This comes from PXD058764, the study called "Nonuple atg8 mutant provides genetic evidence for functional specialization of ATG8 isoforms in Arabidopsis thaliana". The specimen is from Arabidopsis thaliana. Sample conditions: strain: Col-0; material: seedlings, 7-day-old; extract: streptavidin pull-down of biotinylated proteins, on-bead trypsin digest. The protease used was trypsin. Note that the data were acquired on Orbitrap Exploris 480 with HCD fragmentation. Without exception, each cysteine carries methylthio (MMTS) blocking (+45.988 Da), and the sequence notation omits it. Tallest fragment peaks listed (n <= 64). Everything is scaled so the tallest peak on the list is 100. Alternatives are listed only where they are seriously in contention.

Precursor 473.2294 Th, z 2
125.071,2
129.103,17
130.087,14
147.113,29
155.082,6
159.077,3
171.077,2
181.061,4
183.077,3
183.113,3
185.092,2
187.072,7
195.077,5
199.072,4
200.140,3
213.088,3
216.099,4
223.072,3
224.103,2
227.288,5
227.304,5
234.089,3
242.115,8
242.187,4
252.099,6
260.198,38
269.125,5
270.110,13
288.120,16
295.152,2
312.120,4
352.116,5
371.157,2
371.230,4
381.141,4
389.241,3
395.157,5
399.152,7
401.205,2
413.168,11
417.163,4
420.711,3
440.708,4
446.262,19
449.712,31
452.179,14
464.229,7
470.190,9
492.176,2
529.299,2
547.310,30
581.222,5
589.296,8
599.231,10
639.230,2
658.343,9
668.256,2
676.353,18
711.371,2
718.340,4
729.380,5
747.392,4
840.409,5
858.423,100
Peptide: SQ(-17.03)AETGEIK (75%)
Assigned peaks:
858.423 y8
260.198 y2
547.310 y5
147.113 y1
446.262 y4
676.353 y6
129.103 y1-H2O
288.120 internal ETG
130.087 y1-NH3
270.110 b3
413.168 internal Q(-17.03)AET
658.343 y6-H2O
242.115 a3
464.229 parent-H2O++
399.152 b4
187.072 internal GE
252.099 b3-H2O
155.082 internal Q(-17.03)A-CO
840.409 y8-H2O
729.380 y7-H2O
747.392 y7
312.120 internal Q(-17.03)AE
242.187 y2-H2O
381.141 b4-H2O
371.230 y3-H2O
199.072 b2
417.163 internal ETGE
181.061 b2-H2O
389.241 y3
183.077 internal Q(-17.03)A
159.077 internal TG
420.711 y8-H2O++
529.299 y5-H2O
371.157 a4
668.256 b7-H2O
401.205 internal TGEI
171.077 a2